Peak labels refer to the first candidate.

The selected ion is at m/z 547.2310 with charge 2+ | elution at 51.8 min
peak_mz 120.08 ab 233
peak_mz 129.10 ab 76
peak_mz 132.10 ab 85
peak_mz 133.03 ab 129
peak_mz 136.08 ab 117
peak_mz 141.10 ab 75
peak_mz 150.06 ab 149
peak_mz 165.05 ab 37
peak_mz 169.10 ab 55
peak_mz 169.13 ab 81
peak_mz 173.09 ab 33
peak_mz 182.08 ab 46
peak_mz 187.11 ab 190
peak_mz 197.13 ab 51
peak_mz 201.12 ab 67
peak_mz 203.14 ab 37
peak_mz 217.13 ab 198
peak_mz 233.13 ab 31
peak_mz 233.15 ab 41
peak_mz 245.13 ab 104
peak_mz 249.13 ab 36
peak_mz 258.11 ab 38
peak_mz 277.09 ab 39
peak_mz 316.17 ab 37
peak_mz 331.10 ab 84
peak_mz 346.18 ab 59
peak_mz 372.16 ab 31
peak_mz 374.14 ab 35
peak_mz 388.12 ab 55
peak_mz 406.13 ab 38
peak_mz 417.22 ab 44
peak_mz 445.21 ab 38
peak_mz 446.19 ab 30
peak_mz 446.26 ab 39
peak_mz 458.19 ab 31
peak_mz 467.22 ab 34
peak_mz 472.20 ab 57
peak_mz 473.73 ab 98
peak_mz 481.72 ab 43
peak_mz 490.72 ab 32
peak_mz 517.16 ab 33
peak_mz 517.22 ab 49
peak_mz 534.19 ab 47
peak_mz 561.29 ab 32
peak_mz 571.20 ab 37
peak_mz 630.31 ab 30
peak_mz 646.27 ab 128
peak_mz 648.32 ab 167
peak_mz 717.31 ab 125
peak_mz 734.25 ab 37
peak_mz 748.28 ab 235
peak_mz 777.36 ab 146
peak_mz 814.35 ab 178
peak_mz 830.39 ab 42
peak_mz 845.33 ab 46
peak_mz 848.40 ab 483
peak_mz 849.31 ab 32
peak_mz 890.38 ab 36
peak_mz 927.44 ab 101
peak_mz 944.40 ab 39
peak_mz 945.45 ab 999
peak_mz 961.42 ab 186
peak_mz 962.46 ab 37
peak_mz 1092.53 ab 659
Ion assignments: y1 150.06, y2 249.13, y3 346.18, b4 472.20, b6 748.28, b7 845.33, b8 944.40, a2 187.11
Likeliest peptide: DVQEM(+15.99)EPVM - 0.90
Modified residues: oxidation on M5
Elemental formula: C44H72N10O18S2
Mass error: +0.6 ppm
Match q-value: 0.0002
Protein match: Aldehyde dehydrogenase family 3 member B1 (ALDH3B1, P43353)
Residues: 323-331
Species: Homo sapiens
Order not shown by the fragments: D1-E4, M5-E6
Likely co-fragmented peptide: FPAESDKDAL/2 at m/z 546.76, with y1 132.10, y2 203.14, b2 245.13, b3 316.17, b4 445.21, y4 446.26, y5 561.29, y6 648.32, y7 777.36, y8 848.40, b8 890.38, y9 945.45, b9 961.42

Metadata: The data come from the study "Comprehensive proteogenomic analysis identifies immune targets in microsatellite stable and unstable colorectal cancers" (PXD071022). Biological source: Homo sapiens. Experimental condition: material: primary tumor tissue (rectum); clinical group: rectum adenocarcinoma; extract: HLA class I peptides (W6/32 immunoprecipitation). No protease step here; the peptides were measured undigested. Instrument of acquisition: Orbitrap Ascend.